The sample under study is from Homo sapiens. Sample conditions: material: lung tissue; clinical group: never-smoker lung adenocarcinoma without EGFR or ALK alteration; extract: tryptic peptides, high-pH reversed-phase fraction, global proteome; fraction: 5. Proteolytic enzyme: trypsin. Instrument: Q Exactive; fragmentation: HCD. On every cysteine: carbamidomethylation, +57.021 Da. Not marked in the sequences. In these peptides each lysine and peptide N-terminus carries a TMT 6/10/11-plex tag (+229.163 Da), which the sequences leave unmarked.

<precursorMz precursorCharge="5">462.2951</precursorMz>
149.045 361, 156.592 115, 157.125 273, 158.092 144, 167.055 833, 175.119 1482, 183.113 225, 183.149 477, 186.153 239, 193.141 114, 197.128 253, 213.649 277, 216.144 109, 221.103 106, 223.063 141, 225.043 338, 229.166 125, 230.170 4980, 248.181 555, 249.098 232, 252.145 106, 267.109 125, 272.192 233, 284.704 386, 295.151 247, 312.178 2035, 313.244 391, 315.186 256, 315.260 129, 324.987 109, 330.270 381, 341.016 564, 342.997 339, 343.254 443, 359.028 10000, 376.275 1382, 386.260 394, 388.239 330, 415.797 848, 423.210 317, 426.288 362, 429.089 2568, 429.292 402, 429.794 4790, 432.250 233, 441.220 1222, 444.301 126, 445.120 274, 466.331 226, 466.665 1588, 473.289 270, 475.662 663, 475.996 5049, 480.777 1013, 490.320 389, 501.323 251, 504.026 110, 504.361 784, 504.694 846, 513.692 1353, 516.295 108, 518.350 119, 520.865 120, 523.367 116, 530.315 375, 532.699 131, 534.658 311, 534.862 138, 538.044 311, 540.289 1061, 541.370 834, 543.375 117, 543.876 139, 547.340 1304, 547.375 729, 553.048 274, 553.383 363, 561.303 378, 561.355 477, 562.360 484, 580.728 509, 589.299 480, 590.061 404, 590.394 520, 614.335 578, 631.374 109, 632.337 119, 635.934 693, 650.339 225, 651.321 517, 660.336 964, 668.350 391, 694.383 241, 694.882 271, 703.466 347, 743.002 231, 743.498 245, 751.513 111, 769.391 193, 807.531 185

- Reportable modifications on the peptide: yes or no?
  The answer is no.

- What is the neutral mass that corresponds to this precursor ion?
  (m/z − 1.00728) × 5 = 2306.439 Da.

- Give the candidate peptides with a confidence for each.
  ITGKPIKLTQVEHR
Estimated confidence: confident, 99%

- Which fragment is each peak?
  175.119 y1; 312.178 y2; 156.592 y2++; 441.220 y3; 540.289 y4; 668.350 y5; 769.391 y6; 343.254 b1; 444.301 b2; 501.323 b3; 429.794 b4++; 534.862 b6++; 475.996 b7+++; 513.692 b8+++; 547.375 b9+++; 590.061 b10+++; 158.092 y1-NH3; 295.151 y2-NH3; 423.210 y3-H2O; 650.339 y5-H2O; 651.321 y5-NH3; 426.288 b2-H2O; 315.260 a1; 230.170 intact tag; 590.394 b10+++ 13C

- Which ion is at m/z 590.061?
  The identity of the m/z 590.061 peak is b10+++: the first 10 residues (ITGKPIKLTQ), charge 3+.